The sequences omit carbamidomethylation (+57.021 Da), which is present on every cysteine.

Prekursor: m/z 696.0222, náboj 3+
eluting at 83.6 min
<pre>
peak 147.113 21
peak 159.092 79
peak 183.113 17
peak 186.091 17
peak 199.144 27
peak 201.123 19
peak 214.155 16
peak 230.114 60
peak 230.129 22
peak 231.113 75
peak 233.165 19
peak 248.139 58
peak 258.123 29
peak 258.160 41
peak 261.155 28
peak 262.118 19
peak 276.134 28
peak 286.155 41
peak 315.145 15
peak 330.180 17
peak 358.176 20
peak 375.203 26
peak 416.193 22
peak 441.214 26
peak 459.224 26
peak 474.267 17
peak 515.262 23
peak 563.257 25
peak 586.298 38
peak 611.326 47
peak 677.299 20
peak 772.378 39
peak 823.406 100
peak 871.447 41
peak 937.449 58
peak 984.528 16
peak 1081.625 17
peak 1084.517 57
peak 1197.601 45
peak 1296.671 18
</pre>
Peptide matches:
* QFVTQWVIFNPDHNVNK | 99%
Elemental formula: C97H140N26O26
Calculated monoisotopic mass: 2085.0432 Da
Intensity explained: 82%
Bond coverage: 11 of 16
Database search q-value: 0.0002
Residues whose order the peaks leave open: Q1-F2, T4-W6, P11-D12, N14-V15
Peak identities:
<pre>
peak 147.113 21 y1
peak 159.092 79 immonium W
peak 183.113 17 int VT-H2O
peak 186.091 17 unknown
peak 199.144 27 unknown
peak 201.123 19 int VT
peak 214.155 16 unknown
peak 230.114 60 int TQ
peak 230.129 22 unknown
peak 231.113 75 unknown
peak 233.165 19 unknown
peak 248.139 58 a2
peak 258.123 29 b2-H2O
peak 258.160 41 int WV-CO
peak 261.155 28 y2
peak 262.118 19 int FN
peak 276.134 28 b2
peak 286.155 41 int WV
peak 315.145 15 int QW
peak 330.180 17 unknown
peak 358.176 20 b3-NH3
peak 375.203 26 b3
peak 416.193 22 int TQW
peak 441.214 26 unknown
peak 459.224 26 b4-NH3
peak 474.267 17 y4
peak 515.262 23 int VTQW
peak 563.257 25 int PDHNV
peak 586.298 38 b5-H2O
peak 611.326 47 y5
peak 677.299 20 int PDHNVN
peak 772.378 39 b6-H2O
peak 823.406 100 y7
peak 871.447 41 b7-H2O
peak 937.449 58 y8
peak 984.528 16 b8-H2O
peak 1081.625 17 unknown
peak 1084.517 57 y9
peak 1197.601 45 y10
peak 1296.671 18 y11
</pre>

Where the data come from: Proteolysis was carried out with trypsin. MS/MS acquired on Q Exactive.